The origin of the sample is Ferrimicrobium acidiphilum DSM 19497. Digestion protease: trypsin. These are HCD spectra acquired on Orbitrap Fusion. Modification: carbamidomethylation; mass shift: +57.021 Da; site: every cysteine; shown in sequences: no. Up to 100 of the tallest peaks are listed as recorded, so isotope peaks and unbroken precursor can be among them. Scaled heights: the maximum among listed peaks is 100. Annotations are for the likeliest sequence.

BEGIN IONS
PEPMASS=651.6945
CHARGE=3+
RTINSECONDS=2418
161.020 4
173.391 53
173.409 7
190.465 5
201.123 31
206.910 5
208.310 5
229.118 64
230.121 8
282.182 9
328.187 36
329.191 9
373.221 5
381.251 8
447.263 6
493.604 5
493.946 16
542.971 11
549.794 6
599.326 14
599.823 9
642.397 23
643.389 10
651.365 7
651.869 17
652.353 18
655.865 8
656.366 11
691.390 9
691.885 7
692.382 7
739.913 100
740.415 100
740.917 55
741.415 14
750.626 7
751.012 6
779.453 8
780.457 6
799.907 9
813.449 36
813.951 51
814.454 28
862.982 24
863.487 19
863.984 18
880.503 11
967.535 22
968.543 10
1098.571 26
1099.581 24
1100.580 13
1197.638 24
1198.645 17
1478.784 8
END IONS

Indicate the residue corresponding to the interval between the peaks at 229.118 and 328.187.
The peaks are 99.069 apart, matching valine (V) with residue mass 99.068.

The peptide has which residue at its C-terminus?
Arginine, i.e. R.

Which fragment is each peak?
201.12 is a2 | 229.12 is b2 | 230.12 is b2 M+1 | 282.18 is int(PAI) | 328.19 is b3 | 329.19 is b3 M+1 | 381.25 is int(PAIV) | 549.79 is y10++ | 599.33 is y11++ | 599.82 is y11++ M+1 | 642.40 is y6 | 655.87 is y12++ | 656.37 is y12++ M+1 | 691.39 is y13++ | 691.89 is y13++ M+1 | 692.38 is y13++ M+2 | 739.91 is y14++ | 740.42 is y14++ M+1 | 740.92 is y14++ M+2 | 741.42 is y14++ M+3 | 779.45 is y7 | 780.46 is y7 M+1 | 813.45 is y15++ | 813.95 is y15++ M+1 | 814.45 is y15++ M+2 | 862.98 is y16++ | 863.49 is y16++ M+1 | 863.98 is y16++ M+2 | 880.50 is y8 | 967.54 is y9 | 968.54 is y9 M+1 | 1098.57 is y10 | 1099.58 is y10 M+1 | 1100.58 is y10 M+2 | 1197.64 is y11 | 1198.65 is y11 M+1

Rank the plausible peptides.
VEVFPAIVMSTHPLASVR, probability 99%

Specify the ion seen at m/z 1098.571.
At m/z 1098.571: y10, corresponding to the last 10 residues (MSTHPLASVR), charge 1+.

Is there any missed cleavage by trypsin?
There are none.

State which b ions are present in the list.
b2 and b3.

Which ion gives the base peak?
Ion y14++ is the peak at m/z 739.913: the last 14 residues (PAIVMSTHPLASVR), charge 2+.